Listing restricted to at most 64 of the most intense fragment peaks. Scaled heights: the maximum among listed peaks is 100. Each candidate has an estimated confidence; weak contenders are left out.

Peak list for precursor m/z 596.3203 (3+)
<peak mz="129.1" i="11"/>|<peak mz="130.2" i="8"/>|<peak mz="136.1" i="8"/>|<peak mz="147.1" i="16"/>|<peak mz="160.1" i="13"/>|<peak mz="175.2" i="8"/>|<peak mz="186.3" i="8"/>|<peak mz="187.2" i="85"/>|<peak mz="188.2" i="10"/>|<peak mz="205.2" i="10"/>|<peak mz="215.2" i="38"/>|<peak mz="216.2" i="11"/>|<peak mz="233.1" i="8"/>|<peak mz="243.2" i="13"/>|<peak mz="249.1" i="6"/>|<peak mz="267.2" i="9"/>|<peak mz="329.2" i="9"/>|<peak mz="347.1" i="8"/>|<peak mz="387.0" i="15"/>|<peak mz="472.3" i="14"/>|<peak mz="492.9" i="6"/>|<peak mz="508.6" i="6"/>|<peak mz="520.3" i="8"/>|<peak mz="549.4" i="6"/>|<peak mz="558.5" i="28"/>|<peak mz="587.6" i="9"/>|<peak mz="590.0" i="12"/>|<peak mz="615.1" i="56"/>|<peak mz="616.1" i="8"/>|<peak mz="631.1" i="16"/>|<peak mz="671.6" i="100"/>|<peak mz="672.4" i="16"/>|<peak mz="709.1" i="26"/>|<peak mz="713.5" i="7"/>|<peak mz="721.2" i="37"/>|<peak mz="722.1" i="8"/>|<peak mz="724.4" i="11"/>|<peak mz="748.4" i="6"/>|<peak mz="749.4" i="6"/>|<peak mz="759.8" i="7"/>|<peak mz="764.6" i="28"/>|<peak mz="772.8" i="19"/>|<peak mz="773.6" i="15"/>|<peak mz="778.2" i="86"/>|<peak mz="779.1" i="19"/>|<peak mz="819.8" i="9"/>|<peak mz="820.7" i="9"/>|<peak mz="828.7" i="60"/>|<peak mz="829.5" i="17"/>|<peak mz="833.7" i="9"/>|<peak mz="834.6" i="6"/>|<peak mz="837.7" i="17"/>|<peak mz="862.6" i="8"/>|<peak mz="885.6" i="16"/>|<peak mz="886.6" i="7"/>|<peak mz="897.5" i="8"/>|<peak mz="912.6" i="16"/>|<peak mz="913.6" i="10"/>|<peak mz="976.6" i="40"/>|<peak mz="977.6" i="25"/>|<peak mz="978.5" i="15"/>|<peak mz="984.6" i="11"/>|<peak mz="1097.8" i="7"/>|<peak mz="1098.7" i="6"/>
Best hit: MTNVLIVEDEQAIRR 99%
Chemical formula: C75H131N23O25S
Monoisotopic mass: 1785.9407 Da
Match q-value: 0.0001
Ion assignments: y1 +R at 175.2; y9 2+ at 558.5; y10 2+ +I at 615.1; y11 2+ +L at 671.6; y12 2+ +V at 721.2; y13 2+ +N at 778.2; y14 2+ +T at 828.7; b2 +MT at 233.1; b3 +N at 347.1; y9-H2O 2+ at 549.4; b2-H2O at 215.2; b3-H2O at 329.2; a2 at 205.2

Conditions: Protein cleavage by trypsin. Note that the data were acquired on Orbitrap Fusion with HCD fragmentation. Fragment masses are of low resolution, good to about 0.5 m/z.